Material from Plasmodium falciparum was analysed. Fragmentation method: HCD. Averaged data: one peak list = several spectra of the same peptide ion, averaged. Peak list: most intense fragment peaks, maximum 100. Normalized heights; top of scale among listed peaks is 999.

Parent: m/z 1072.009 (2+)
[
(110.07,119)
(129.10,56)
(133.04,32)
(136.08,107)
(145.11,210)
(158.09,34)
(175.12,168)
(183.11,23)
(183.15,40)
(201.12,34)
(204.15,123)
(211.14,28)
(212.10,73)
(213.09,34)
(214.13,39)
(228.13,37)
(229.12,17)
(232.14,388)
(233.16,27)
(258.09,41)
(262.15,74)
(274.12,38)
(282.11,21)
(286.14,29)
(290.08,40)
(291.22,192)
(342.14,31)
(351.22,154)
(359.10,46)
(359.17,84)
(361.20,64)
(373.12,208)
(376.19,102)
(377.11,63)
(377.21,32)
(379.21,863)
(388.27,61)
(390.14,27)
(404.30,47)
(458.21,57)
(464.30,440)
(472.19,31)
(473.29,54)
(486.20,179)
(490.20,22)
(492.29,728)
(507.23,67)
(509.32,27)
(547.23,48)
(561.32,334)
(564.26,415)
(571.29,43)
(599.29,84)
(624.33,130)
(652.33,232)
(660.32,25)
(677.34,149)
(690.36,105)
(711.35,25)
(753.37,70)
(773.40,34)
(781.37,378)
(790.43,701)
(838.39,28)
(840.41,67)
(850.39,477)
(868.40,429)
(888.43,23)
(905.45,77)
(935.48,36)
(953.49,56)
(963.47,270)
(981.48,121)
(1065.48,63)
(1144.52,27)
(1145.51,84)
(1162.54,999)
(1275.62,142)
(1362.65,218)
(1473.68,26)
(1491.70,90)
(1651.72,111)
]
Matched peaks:
  175.12 y1 +R
  262.15 y2 +S
  376.19 y3 +N
  507.23 y4 +M
  564.26 y5 +G
  677.34 y6 +I
  790.43 y7 +L
  905.45 y8 +D
  1065.48 y9 +C[Carbamidomethyl]
  1162.54 y10 +P
  1275.62 y11 +L
  1362.65 y12 +S
  1491.70 y13 +E
  1651.72 y14 +C[Carbamidomethyl]
  232.14 b1 +[iTRAQ4plex]-S
  379.21 b2 +F
  492.29 b3 +I
  652.33 b4 +C[Carbamidomethyl]
  781.37 b5 +E
  868.40 b6 +S
  981.48 b7 +L
  158.09 y1-NH3
  359.17 y3-NH3
  547.23 y5-NH3
  660.32 y6-NH3
  773.40 y7-NH3
  888.43 y8-NH3
  1144.52 y10-H2O
  1145.51 y10-NH3
  1473.68 y13-H2O
  361.20 b2-H2O
  850.39 b6-H2O
  963.47 b7-H2O
  204.15 a1
  351.22 a2
  464.30 a3
  624.33 a4
  753.37 a5
  840.41 a6
  953.49 a7
  183.11 int(SL-H2O)
  183.15 int(LP-CO)
  201.12 int(SL)
  211.14 int(LP)
  229.12 int(DL)
  258.09 int(PC[Carbamidomethyl])
  274.12 int(IC[Carbamidomethyl])
  290.08 int(C[Carbamidomethyl]E)
  359.10 int(C[Carbamidomethyl]ES-H2O)
  373.12 int(PC[Carbamidomethyl]D)
  377.11 int(C[Carbamidomethyl]ES)
  390.14 int(GMNS)
  458.21 int(SLPC[Carbamidomethyl])
  486.20 int(LPC[Carbamidomethyl]D)
  490.20 int(IC[Carbamidomethyl]ES)
  599.29 int(PC[Carbamidomethyl]DLI)
  133.04 C(cam) immonium
  145.11 whole tag
Suggested sequence: [iTRAQ4plex]-SFIC[Carbamidomethyl]ESLPC[Carbamidomethyl]DLIGMNSR
Certainty: secure
Modifications: an iTRAQ 4-plex tag on the N-terminus, carbamidomethylation on C4 and carbamidomethylation on C9
Monoisotopic mass: 2142.0030 Da
Explained intensity: 86%
Bonds covered: 16 of 16
Residues whose order the peaks leave open: none